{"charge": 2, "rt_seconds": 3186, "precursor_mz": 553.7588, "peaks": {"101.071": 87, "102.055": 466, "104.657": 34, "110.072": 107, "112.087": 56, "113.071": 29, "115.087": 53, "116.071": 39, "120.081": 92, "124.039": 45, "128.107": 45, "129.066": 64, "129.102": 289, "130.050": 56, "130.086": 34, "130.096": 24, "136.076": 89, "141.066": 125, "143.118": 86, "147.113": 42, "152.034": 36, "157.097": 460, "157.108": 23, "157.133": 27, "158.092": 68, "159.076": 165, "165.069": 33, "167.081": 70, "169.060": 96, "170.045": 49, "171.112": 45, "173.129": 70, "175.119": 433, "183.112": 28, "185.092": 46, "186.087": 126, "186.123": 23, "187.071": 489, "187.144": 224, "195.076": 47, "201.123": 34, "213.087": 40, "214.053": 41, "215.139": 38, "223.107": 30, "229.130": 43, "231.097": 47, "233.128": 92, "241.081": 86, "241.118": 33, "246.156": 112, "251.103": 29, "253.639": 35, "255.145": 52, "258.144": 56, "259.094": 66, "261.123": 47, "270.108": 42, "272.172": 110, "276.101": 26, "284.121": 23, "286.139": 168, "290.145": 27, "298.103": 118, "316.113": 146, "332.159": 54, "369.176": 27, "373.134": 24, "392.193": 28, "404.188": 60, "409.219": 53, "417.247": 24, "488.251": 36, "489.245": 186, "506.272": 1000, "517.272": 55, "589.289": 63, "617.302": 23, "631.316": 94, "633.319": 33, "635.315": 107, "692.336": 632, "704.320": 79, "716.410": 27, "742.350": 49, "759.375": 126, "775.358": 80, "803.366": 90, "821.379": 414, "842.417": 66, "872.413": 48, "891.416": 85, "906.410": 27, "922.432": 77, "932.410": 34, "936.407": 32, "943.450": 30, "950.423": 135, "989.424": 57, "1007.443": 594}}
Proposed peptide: VGEEGEPYAR (99%)
Modifications: none
Formula: C47H71N13O18
Calculated mass: 1105.5040 Da
Precursor mass error: -0.9 ppm
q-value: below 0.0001
Residues whose order the peaks leave open: none
Fragment matches: 102.055 imm E, 112.087 imm R-NH3, 129.102 a2, 136.076 imm Y, 157.097 b2, 157.108 y1-H2O, 158.092 y1-NH3, 159.076 internal-GE-CO, 169.060 internal-GE-H2O, 175.119 y1, 187.071 internal-GE, 229.130 y2-NH3, 231.097 internal-EE-CO, 233.128 internal-PY-CO, 241.081 internal-EE-H2O, 246.156 y2, 258.144 a3, 259.094 internal-EE, 261.123 internal-PY, 286.139 b3, 298.103 internal-GEE-H2O, 316.113 internal-GEE, 332.159 internal-PYA, 373.134 internal-GEEG, 392.193 y3-NH3, 409.219 y3, 489.245 y4-NH3, 506.272 y4, 617.302 y5-H2O, 635.315 y5, 692.336 y6, 803.366 y7-H2O, 821.379 y7, 950.423 y8, 989.424 y9-H2O, 1007.443 y9

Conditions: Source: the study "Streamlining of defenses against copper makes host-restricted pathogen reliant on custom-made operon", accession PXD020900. The sample was taken from Bordetella bronchiseptica. Sample conditions: material: cells; medium: Stainer-Scholte medium. Digest: trypsin. The experiment used Q Exactive as its mass spectrometer.